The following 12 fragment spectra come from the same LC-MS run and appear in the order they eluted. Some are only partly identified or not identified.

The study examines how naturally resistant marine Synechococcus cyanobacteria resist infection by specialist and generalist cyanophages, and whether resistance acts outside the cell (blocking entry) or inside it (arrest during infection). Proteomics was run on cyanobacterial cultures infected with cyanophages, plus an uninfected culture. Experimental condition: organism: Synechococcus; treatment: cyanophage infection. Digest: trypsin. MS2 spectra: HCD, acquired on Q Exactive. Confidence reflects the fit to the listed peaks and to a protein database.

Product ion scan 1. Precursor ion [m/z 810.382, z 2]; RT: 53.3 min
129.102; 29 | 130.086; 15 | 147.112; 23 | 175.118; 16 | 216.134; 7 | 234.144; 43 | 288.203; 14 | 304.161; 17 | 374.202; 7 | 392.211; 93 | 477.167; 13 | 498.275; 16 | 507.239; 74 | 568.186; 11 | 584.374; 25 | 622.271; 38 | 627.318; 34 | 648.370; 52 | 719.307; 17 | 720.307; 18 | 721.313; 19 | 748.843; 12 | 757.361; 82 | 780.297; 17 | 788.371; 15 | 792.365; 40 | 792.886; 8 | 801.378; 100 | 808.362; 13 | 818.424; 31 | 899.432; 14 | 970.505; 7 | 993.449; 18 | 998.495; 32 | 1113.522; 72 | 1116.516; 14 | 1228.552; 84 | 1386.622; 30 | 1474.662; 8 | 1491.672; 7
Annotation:
y1-H2O	129.102
y1-NH3	130.086
y1	147.112
y2-H2O	216.134
y2	234.144
y4-H2O	374.202
y4	392.211
b4	498.275
y5	507.239
y6	622.271
b5	627.318
precursor-H2O++	801.378
y8	808.362
b8	899.432
a9	970.505
y10	993.449
b9	998.495
b10	1113.522
b11	1228.552
b13	1386.622
Possible identities:
  (cam)-RGQVEGQSVDDGTSK	45%
  none of these	55%
Observed mass: 1618.749 Da

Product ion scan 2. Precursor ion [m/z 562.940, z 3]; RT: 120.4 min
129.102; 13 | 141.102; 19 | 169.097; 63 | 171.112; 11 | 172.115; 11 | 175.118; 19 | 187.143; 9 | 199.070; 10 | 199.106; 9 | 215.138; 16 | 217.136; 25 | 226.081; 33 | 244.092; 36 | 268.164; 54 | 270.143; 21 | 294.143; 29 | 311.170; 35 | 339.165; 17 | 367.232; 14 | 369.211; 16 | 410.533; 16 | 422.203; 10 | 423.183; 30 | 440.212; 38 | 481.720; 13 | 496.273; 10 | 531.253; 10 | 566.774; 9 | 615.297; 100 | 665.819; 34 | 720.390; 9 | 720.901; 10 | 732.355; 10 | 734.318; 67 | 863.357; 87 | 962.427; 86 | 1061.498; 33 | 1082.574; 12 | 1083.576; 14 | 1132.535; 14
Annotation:
internal PA-CO	141.102
internal PA	169.097
internal GI	171.112
y1	175.118
internal IT-CO	187.143
internal TP	199.106
internal IT	215.138
b2-H2O	226.081
b2	244.092
internal PAV	268.164
internal TPA	270.143
b3-H2O	339.165
internal PAVV	367.232
internal GITP	369.211
y7-H2O++	423.183
b4-H2O	440.212
y8++	481.720
internal PAVVE	496.273
y9++	531.253
y10++	566.774
y11++	615.297
y12++	665.819
y6	734.318
y7	863.357
y8	962.427
y9	1061.498
y10	1132.535
Possible identities:
  E(cam)GITPAVVEGDSYHR	40%
  (cam)-EGITPAVVEGDSYHR	25%
  none of these	35%
Positional isomers that this scan does not fully resolve.
Observed mass: 1685.798 Da

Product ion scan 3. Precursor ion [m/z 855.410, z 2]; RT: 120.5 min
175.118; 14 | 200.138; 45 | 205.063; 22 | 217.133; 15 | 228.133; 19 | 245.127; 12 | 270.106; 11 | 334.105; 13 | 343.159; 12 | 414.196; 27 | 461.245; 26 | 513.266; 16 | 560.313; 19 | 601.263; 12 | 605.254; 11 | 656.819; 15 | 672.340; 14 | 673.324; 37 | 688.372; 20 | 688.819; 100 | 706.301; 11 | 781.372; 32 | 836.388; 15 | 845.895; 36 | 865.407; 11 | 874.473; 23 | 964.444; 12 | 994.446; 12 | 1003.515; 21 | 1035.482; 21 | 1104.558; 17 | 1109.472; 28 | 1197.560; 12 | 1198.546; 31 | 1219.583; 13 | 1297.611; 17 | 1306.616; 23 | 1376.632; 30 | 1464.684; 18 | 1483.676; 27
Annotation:
y1	175.118
a2	200.138
b2	228.133
b3	343.159
b4	414.196
y5	461.245
b5	513.266
y7	672.340
y11	1197.560
y14-H2O	1464.684
Possible identities:
  (cam)-AVDAVYAQYPNGATGR	70%
  none of these	30%
Observed mass: 1708.805 Da

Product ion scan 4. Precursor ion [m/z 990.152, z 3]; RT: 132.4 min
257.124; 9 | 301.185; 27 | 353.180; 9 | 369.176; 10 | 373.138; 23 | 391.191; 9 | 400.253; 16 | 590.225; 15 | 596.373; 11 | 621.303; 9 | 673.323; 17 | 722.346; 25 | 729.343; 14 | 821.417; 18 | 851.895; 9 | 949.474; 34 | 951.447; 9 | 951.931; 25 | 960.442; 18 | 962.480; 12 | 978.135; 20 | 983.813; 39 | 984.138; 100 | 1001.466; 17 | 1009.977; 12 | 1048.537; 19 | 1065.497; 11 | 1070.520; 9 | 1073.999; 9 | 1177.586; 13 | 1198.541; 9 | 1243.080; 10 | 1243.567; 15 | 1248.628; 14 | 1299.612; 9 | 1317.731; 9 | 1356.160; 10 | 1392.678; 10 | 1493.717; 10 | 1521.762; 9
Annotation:
b2	257.124
b3-NH3	353.180
y3	391.191
b11-NH3++	621.303
y6	722.346
b13-NH3++	729.343
b7	821.417
b16-NH3++	851.895
b8	949.474
b18-H2O++	951.447
b18-NH3++	951.931
b18++	960.442
precursor-H2O+++	983.813
precursor-NH3+++	984.138
b19-NH3++	1001.466
b19++	1009.977
y9	1048.537
b20-NH3++	1065.497
b20++	1073.999
y10	1177.586
y23++	1243.080
y11	1248.628
y24++	1299.612
y25++	1356.160
y13	1392.678
y14	1493.717
Possible identities:
  QQLINSHQTHATDTGSAEVQVAM(ox)LSER at M+1	80%
  QQLINTHQTHGTDTGSAEVQVAM(ox)LSER at M+1	10%
The fragments do not clearly separate these candidates.
Observed mass: 2967.434 Da (M+1 peak)

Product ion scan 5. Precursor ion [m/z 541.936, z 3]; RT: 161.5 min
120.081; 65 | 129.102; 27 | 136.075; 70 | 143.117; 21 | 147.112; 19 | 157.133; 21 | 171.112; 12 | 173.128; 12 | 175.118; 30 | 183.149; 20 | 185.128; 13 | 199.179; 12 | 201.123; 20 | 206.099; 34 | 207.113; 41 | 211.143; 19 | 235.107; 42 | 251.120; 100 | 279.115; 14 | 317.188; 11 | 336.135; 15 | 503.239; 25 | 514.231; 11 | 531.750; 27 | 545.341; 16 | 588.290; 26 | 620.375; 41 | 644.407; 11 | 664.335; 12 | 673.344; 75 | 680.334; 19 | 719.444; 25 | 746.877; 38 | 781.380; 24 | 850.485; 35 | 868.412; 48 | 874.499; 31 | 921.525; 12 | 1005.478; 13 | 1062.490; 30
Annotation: none made
Possible identities: not identified
Observed mass: 1622.786 Da

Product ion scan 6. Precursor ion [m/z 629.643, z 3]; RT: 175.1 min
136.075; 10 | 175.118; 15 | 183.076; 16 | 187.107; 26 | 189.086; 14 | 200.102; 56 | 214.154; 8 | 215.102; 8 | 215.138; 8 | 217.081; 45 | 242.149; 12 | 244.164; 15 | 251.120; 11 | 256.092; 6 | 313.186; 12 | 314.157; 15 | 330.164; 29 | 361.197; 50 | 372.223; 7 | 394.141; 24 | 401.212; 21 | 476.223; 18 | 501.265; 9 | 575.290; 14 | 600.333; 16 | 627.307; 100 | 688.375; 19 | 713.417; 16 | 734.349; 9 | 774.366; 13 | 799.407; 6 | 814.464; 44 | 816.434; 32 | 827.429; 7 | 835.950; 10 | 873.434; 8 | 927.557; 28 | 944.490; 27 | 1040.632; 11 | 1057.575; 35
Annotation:
y1	175.118
a2	215.138
internal AAV	242.149
y5++	314.157
y3	401.212
y5	627.307
b7	774.366
y7	827.429
b8	873.434
Possible identities:
  IEELM(ox)AAVDASIPEPER at M+1	80%
  none of these	20%
Observed mass: 1885.907 Da (M+1 peak)

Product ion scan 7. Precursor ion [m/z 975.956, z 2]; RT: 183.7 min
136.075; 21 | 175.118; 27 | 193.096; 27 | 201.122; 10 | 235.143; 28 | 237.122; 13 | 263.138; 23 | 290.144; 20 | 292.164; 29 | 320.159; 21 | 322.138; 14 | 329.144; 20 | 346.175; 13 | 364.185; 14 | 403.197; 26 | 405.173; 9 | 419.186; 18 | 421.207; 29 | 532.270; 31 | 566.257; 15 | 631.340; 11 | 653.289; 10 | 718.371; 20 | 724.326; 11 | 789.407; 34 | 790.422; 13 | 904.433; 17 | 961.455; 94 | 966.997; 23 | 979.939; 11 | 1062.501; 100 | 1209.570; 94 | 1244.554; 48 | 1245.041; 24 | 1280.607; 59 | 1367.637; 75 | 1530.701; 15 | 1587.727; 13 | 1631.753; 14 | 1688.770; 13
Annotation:
immonium Y	136.075
y1	175.118
a1	193.096
internal VT	201.122
y2	290.144
a2	292.164
b2	320.159
internal YSA	322.138
internal VTY-H2O	346.175
internal VTY	364.185
b3-H2O	403.197
y3	419.186
b3	421.207
y4	532.270
b4-H2O	566.257
y5	631.340
b5-H2O	653.289
y6	718.371
b6-H2O	724.326
y7	789.407
y8	904.433
y9	961.455
y10	1062.501
y11	1209.570
y12	1280.607
y13	1367.637
y14	1530.701
y15	1631.753
Possible identities:
  (cam)-YVTYSAFTGDASVLEDR	65%
  none of these	35%
Observed mass: 1949.897 Da

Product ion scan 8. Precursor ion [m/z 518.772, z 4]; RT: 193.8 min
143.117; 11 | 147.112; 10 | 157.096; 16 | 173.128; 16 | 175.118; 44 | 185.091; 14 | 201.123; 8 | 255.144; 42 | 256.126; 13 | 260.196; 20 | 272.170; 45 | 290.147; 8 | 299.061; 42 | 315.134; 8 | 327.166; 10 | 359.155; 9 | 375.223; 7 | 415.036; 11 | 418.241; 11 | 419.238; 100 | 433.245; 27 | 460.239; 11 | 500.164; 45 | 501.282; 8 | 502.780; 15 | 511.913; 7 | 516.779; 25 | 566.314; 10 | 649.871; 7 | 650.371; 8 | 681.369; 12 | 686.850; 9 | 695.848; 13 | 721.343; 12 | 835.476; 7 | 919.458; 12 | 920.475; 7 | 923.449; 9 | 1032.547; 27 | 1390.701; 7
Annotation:
a2	157.096
y1	175.118
b2	185.091
y2-NH3	255.144
b3	256.126
y2	272.170
b4	327.166
internal VGSD	359.155
y3	419.238
internal YLVG	433.245
b9++	460.239
y4-NH3	501.282
b10++	516.779
b11++	566.314
y5	681.369
b14-H2O++	686.850
b14++	695.848
b9	919.458
b10	1032.547
b14	1390.701
Possible identities:
  SPAAGKPFYLVGSDYVFPR at M+1	99%
Observed mass: 2071.059 Da (M+1 peak) | Residues the ladder does not order: S1-P2, G5-Y9, G12-D14, Y15-V16

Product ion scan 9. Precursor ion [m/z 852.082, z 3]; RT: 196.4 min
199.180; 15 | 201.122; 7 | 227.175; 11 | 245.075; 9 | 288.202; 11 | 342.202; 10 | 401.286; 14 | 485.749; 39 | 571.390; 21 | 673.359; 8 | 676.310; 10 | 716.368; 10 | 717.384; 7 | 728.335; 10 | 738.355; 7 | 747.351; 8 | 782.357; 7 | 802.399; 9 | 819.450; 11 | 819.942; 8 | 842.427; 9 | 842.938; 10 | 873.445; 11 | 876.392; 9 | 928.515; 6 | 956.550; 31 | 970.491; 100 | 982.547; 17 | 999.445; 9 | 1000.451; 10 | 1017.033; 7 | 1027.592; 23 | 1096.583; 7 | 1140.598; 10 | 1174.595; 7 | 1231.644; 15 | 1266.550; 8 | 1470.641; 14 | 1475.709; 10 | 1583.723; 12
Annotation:
y9++	485.749
y6	673.359
y7	802.399
y8	873.445
b9-H2O	876.392
y9	970.491
y11	1140.598
b12	1266.550
b14	1470.641
b15	1583.723
Possible identities:
  GDAVLHPM(ox)GWDAFGLPAENAAIER at M+1	70%
  GDAVLHPMGW(ox)DAFGLPAENAAIER at M+1	15%
  none of these	15%
Positional isomers that this scan does not fully resolve.
Observed mass: 2553.224 Da (M+1 peak)

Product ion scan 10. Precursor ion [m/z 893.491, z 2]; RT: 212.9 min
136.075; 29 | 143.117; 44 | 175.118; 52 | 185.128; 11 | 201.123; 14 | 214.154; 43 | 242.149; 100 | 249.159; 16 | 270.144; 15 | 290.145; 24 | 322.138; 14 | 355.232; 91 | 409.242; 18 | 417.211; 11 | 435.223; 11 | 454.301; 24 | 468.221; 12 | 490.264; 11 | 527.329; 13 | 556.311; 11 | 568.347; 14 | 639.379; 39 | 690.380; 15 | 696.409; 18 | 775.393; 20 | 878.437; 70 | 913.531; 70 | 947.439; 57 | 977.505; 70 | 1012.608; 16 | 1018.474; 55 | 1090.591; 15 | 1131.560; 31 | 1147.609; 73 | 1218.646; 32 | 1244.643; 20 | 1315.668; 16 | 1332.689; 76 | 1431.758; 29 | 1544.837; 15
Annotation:
a1	143.117
y1	175.118
internal AL	185.128
internal TV	201.123
a2	214.154
b2	242.149
b3	355.232
b4	454.301
y4	490.264
b5	568.347
b6	639.379
y6	690.380
y8	878.437
y9	977.505
y10	1090.591
y11	1147.609
y12	1218.646
y13-NH3	1315.668
y13	1332.689
y14	1431.758
y15	1544.837
Possible identities:
  (cam)-IALVNAGIVGMTVSEVR	75%
  none of these	25%
Observed mass: 1784.967 Da

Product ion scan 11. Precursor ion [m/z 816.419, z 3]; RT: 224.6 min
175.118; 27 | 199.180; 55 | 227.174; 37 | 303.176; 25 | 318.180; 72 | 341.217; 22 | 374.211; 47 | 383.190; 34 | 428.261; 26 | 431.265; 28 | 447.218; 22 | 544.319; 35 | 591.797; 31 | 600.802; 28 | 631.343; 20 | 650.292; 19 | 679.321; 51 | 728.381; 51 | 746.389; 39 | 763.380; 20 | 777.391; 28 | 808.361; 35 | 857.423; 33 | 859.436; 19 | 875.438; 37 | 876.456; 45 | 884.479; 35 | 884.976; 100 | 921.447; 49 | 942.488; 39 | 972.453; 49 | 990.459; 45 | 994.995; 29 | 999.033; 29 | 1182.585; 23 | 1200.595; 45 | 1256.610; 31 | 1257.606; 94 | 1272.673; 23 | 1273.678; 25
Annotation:
y1	175.118
a2	199.180
b2	227.174
y3	303.176
b3	341.217
y4	374.211
internal GPLD	383.190
y6	544.319
y11-H2O++	591.797
y11++	600.802
y7	746.389
b6	777.391
y8-H2O	857.423
b7-NH3	859.436
y8	875.438
b7	876.456
y9-H2O	972.453
y9	990.459
y11-H2O	1182.585
y11	1200.595
y12	1257.606
Possible identities:
  LINYC(cam)LVVGGTGPLDEW(ox)GIAGAR	75%
  none of these	25%
Observed mass: 2446.235 Da

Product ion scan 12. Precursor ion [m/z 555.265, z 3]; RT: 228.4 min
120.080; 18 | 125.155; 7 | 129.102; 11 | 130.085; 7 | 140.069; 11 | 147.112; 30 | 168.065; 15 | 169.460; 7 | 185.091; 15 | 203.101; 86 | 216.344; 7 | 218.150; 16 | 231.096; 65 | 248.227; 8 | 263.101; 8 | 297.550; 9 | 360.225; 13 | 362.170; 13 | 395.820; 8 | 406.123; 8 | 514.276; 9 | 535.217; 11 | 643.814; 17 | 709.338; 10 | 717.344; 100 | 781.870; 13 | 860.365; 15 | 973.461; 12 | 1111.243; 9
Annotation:
immonium F	120.080
y1-H2O	129.102
y1-NH3	130.085
y1	147.112
a2	203.101
y2	218.150
b2	231.096
internal FD	263.101
y4	360.225
internal FDV	362.170
y12++	643.814
y7	709.338
y13++	717.344
y14++	781.870
y8	860.365
y9	973.461
Possible identities:
  TEFDVVLESFDAAAK and a sodium ion in place of a proton (+21.982 Da), position not fixed by the fragments	90%
Observed mass: 1662.773 Da